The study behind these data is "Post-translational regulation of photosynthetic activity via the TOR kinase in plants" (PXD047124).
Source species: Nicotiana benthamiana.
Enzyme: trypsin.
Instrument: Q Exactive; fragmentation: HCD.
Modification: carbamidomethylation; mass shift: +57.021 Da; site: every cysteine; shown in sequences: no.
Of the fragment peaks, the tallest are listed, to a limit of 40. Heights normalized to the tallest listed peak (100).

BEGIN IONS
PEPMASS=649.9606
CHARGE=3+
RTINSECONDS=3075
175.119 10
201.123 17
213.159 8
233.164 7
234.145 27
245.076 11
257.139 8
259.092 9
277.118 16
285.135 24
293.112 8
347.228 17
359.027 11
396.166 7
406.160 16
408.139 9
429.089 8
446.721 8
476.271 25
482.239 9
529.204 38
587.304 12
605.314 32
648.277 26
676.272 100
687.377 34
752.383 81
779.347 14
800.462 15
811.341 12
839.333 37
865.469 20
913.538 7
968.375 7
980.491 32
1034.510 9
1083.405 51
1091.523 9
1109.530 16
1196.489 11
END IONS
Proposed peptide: HFEDFYEDLFEELSK (0.65); alternatively HFEDFYEDIFEELSK (0.30)
The I/L forms fit the peaks equally well.
Precursor neutral mass: 1946.860 Da
Fragment matches under the best match: 676.27: b5 | 752.38: y6 | 1083.41: b8 | 529.20: b4 | 839.33: b6 | 980.49: y8 | 605.31: y5 | 234.15: y2 | 648.28: a5 | 476.27: y4 | 285.14: b2 | 865.47: y7 | 347.23: y3 | 201.12: int(LS) | 277.12: int(FE) | 406.16: int(FEE) | 1109.53: y9 | 811.34: a6 | 587.30: y5-H2O | 245.08: int(ED) | 1196.49: b9 | 408.14: int(YED) | 1091.52: y9-H2O | 482.24: y8-NH3++ | 259.09: int(EE) | 257.14: a2 | 293.11: int(YE) | 968.38: b7 | 396.17: b3-H2O